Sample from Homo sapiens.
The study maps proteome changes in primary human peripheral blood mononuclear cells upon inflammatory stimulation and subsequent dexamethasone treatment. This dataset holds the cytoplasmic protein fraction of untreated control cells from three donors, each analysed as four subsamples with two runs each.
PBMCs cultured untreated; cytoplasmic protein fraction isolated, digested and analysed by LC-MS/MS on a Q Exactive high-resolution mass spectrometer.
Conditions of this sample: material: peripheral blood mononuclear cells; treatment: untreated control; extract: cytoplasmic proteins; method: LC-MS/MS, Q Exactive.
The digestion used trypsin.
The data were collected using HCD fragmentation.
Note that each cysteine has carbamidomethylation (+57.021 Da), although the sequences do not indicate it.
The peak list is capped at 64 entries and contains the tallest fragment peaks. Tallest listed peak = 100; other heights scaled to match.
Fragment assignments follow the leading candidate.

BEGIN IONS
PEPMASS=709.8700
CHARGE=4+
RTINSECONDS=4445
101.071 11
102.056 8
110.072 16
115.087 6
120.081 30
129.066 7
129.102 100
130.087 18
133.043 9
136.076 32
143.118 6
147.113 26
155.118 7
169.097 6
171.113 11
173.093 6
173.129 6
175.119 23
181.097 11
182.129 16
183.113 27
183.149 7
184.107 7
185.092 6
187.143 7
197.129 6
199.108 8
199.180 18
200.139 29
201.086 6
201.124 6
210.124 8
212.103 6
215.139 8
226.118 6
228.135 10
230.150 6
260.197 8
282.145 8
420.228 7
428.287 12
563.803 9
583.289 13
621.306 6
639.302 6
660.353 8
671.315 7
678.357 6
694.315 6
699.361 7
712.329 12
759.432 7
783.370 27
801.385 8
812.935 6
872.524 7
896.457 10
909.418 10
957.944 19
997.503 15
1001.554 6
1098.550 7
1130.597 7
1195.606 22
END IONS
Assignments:
147.113  y1 +K
260.197  y2 +I
420.228  y3 +C
583.289  y4 +Y
712.329  y5 +E
783.370  y6 +A
896.457  y7 +L
997.503  y8 +T
1098.550  y9 +T
1195.606  y10 +P
228.135  b2 +QV
129.102  y1-H2O
130.087  y1-NH3
210.124  b2-H2O
621.306  b12-NH3++
812.935  b16-NH3++
101.071  a1
200.139  a2
102.056  imm. E
133.043  imm. C(cam)
136.076  imm. Y
Best hit: QVSATKAEAEKDGVKVPTTLAEYCIK
Estimated probability: 0.90
Modifications: only the fixed ones
Elemental formula: C123H206N32O42S
Calculated mass: 2835.4688 Da
Source protein: Ubiquitin-conjugating enzyme E2 R2 (UBE2R2, Q712K3)
Protein positions: 168-193
Organism: Homo sapiens